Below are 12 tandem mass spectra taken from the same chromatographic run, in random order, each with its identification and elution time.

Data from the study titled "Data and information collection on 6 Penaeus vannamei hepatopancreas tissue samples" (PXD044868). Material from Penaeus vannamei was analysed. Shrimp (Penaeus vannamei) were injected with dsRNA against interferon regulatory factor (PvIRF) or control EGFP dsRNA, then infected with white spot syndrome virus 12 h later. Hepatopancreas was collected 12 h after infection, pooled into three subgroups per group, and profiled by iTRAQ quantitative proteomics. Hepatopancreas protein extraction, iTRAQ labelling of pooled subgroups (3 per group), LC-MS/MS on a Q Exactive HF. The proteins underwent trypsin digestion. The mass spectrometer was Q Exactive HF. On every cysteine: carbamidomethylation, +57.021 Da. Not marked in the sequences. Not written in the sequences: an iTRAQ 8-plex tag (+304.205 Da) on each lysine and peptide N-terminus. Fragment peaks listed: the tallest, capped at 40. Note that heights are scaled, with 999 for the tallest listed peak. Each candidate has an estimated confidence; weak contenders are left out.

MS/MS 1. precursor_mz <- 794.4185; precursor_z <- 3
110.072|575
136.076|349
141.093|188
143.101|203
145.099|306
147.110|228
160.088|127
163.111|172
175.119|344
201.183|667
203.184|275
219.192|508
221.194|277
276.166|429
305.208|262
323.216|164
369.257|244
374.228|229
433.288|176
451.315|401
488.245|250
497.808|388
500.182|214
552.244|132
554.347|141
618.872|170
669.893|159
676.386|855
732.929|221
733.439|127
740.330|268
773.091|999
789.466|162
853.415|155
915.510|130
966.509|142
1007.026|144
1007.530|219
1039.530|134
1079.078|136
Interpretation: KQELEDILHDM(ox)ETR (99%)
Ion assignments: 110.072 [H immonium]; 175.119 [y1+]; 276.166 [y2+]; 369.257 [b1++]; 433.288 [b2++]; 488.245 [y4-CH4SO+]; 497.808 [b3++]; 552.244 [y4+]; 554.347 [b4++]; 618.872 [b5++]; 676.386 [b6++]; 732.929 [b7++]; 740.330 [y6-CH4SO+]; 773.091 [prec-CH4SO+++]; 789.466 [b8++]; 853.415 [y7-CH4SO+]; 915.510 [b10++]
RT: 44.2 min

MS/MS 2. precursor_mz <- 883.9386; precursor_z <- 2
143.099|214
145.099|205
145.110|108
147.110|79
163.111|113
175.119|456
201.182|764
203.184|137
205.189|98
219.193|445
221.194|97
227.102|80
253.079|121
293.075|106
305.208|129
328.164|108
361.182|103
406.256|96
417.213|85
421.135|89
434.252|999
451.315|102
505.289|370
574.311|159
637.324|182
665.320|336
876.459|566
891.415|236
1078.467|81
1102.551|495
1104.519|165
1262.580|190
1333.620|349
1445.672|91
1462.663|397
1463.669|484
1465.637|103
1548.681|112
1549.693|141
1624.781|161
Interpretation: EACPEPFTAVGER (99%)
Ion assignments: 175.119 [y1+]; 227.102 [int. PE]; 361.182 [y3+]; 406.256 [a1+]; 417.213 [int. PFTA]; 434.252 [b1+]; 505.289 [b2+]; 637.324 [a3+]; 665.320 [b3+]; 876.459 [y8+]; 891.415 [b5+]; 1102.551 [y10+]; 1262.580 [y11+]; 1333.620 [y12+]
RT: 34.4 min

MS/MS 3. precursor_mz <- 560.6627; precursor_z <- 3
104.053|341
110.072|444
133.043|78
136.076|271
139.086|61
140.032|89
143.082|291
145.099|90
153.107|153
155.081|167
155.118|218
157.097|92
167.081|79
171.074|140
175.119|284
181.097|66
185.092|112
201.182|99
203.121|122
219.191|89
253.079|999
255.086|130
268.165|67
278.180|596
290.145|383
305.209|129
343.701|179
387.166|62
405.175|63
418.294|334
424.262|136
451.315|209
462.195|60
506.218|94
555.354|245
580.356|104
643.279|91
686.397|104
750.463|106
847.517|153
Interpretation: IHMFPGLEK (99%)
Ion assignments: 104.053 [M immonium]; 110.072 [H immonium]; 268.165 [int. PGL]; 278.180 [b2++]; 305.209 [whole tag]; 343.701 [b3++]; 418.294 [b1+]; 424.262 [y5++]; 451.315 [y1+]; 555.354 [b2+]; 580.356 [y2+]; 686.397 [b3+]; 750.463 [y4+]; 847.517 [y5+]
RT: 43.0 min

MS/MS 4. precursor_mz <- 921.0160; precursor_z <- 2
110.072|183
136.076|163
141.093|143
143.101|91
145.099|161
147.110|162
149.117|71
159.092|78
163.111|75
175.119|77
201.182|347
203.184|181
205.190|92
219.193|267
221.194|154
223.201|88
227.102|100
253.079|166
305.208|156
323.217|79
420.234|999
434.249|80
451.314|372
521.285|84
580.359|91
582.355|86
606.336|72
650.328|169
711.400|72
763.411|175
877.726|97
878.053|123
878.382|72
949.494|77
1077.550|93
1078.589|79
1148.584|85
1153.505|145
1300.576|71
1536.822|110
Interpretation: SEELWQAIEK (99%)
Ion assignments: 159.092 [W immonium]; 451.314 [y1+]; 521.285 [b2+]; 580.359 [y2+]; 650.328 [b3+]; 763.411 [b4+]; 949.494 [b5+]; 1077.550 [b6+]; 1148.584 [b7+]
RT: 47.9 min

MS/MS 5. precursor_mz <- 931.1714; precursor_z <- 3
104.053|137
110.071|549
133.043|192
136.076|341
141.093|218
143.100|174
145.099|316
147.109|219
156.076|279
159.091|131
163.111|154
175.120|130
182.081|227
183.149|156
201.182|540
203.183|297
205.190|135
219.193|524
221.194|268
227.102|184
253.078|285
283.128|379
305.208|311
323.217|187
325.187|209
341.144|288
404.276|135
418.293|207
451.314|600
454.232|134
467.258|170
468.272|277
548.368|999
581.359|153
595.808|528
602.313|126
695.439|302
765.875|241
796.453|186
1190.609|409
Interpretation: YLSQHAADPENPLNEIFPK (99%)
Ion assignments: 110.071 [H immonium]; 136.076 [Y immonium]; 227.102 [int. PE]; 325.187 [int. NPL]; 341.144 [int. PEN]; 451.314 [y1+]; 454.232 [int. ENPL]; 467.258 [b5++]; 468.272 [b1+]; 548.368 [y2+]; 581.359 [b2+]; 595.808 [b8++]; 695.439 [y3+]; 765.875 [b11++]; 796.453 [b4+]; 1190.609 [b8+]
RT: 49.4 min

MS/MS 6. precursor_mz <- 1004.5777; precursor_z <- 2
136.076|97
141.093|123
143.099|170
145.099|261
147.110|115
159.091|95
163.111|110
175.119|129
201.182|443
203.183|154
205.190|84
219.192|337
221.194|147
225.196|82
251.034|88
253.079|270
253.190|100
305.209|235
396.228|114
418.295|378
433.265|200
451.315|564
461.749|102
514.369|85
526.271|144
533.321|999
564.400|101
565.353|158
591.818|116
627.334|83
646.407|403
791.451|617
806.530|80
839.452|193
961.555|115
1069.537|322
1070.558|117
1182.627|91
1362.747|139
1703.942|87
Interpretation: LDLPSWADELIK (99%)
Ion assignments: 159.091 [W immonium]; 305.209 [whole tag]; 418.295 [b1+]; 451.315 [y1+]; 533.321 [b2+]; 564.400 [y2+]; 646.407 [b3+]; 806.530 [y4+]; 1362.747 [y9+]
RT: 55.4 min

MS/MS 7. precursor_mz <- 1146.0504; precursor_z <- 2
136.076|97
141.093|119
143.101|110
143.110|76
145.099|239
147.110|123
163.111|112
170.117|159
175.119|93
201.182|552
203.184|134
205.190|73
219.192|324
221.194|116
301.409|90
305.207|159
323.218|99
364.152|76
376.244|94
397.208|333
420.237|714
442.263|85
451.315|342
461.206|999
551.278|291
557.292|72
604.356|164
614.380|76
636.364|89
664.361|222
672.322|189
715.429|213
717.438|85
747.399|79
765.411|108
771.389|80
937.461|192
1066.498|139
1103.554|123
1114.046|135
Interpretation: DMLTGDEM(ox)FTDTYK (99%)
Ion assignments: 136.076 [Y immonium]; 420.237 [b1+]; 451.315 [y1+]; 551.278 [b2+]; 614.380 [y2+]; 636.364 [a3+]; 664.361 [b3+]; 715.429 [y3+]; 747.399 [b4-H2O+]; 765.411 [b4+]; 937.461 [b6+]; 1066.498 [b7+]; 1114.046 [prec-CH4SO++]
RT: 41.1 min

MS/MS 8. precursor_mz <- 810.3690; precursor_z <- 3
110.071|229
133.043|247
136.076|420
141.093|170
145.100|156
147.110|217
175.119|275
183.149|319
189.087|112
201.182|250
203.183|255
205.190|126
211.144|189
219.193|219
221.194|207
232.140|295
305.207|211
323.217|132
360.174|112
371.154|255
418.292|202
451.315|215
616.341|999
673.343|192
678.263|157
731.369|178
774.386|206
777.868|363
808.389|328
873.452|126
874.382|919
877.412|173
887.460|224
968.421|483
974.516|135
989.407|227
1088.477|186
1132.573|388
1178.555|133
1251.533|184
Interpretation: CGNTACPLYVDPVCGNDGR (99%)
Ion assignments: 133.043 [C(cam) immonium]; 136.076 [Y immonium]; 175.119 [y1+]; 232.140 [y2+]; 678.263 [y6+]; 808.389 [b5+]; 874.382 [y8+]; 968.421 [b6+]; 989.407 [y9+]; 1088.477 [y10+]; 1178.555 [b8+]; 1251.533 [y11+]
RT: 36.7 min

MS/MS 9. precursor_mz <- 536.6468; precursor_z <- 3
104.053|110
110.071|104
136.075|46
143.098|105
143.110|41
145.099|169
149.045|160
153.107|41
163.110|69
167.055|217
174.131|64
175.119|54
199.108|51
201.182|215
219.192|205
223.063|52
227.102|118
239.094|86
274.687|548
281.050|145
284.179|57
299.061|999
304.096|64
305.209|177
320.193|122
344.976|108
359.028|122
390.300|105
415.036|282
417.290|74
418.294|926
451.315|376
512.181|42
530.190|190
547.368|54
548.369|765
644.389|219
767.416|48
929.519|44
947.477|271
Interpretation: LPEMGDLPK (99%)
Ion assignments: 104.053 [M immonium]; 199.108 [int. PE-CO]; 227.102 [int. PE]; 274.687 [y2++]; 304.096 [int. MGD]; 305.209 [whole tag]; 390.300 [a1+]; 418.294 [b1+]; 451.315 [y1+]; 530.190 [int. PEMGD]; 548.369 [y2+]; 644.389 [b3+]; 947.477 [b6+]
RT: 42.2 min

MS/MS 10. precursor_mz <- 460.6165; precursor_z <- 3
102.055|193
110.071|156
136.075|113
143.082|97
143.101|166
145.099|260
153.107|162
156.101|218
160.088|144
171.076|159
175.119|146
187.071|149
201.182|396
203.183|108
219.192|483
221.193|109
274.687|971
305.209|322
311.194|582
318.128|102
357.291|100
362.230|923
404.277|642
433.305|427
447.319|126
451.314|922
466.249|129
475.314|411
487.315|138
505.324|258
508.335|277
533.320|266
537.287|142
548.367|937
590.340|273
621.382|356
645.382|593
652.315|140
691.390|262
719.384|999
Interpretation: VEGELPK (99%)
Ion assignments: 102.055 [E immonium]; 274.687 [y2++]; 305.209 [whole tag]; 404.277 [b1+]; 433.305 [y1-H2O+]; 451.314 [y1+]; 505.324 [a2+]; 533.320 [b2+]; 548.367 [y2+]; 590.340 [b3+]; 691.390 [a4+]; 719.384 [b4+]
RT: 31.0 min

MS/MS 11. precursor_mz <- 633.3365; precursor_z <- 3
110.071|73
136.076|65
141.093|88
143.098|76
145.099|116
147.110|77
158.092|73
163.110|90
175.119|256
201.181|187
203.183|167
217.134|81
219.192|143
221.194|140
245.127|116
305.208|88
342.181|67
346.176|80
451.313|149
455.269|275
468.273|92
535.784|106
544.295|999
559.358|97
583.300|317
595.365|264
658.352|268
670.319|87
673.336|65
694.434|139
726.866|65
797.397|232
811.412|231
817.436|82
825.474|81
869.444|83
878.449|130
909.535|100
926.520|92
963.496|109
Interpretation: YDIDNREELLASR (99%)
Ion assignments: 136.076 [Y immonium]; 158.092 [y1-NH3+]; 175.119 [y1+]; 245.127 [y2-NH3+]; 468.273 [b1+]; 535.784 [y9-NH3++]; 544.295 [y9++]; 559.358 [y5+]; 583.300 [b2+]; 658.352 [y11++]; 670.319 [b8++]; 726.866 [b9++]; 811.412 [b4+]; 817.436 [y7+]
RT: 34.6 min

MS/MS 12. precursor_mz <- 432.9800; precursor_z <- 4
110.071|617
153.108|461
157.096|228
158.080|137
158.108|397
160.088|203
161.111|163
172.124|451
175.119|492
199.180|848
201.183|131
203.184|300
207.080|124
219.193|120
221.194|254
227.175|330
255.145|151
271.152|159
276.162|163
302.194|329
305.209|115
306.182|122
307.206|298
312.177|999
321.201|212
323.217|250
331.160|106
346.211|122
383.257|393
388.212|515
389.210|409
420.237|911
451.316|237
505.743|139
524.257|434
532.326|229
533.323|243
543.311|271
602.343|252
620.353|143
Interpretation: DLSVFTTHPDHR (99%)
Ion assignments: 110.071 [H immonium]; 175.119 [y1+]; 312.177 [y2+]; 331.160 [y5++]; 420.237 [b1+]; 505.743 [y8++]; 524.257 [y4+]; 533.323 [b2+]; 602.343 [b3-H2O+]; 620.353 [b3+]
RT: 33.2 min